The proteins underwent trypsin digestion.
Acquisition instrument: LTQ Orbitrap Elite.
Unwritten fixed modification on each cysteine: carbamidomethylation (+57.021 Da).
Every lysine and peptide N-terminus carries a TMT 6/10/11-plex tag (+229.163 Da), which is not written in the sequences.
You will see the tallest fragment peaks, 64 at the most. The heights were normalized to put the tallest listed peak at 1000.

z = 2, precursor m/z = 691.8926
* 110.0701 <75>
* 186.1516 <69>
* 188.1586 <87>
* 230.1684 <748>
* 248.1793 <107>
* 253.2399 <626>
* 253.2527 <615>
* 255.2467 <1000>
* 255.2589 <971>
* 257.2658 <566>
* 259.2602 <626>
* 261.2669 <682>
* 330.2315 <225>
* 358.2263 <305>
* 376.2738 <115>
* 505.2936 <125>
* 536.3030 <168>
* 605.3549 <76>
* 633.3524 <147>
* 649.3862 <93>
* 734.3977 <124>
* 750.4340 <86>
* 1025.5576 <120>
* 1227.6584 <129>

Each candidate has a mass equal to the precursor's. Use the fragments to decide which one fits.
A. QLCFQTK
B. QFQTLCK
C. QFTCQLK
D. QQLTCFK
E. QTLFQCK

Answer: B, QFQTLCK.

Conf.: very strong
Ion assignments:
y1 376.2738
y2 536.3030
y3 649.3862
y4 750.4340
y6 1025.5576
b1 358.2263
b2 505.2936
b3 633.3524
b4 734.3977
a1 330.2315
a3 605.3549
intact tag 230.1684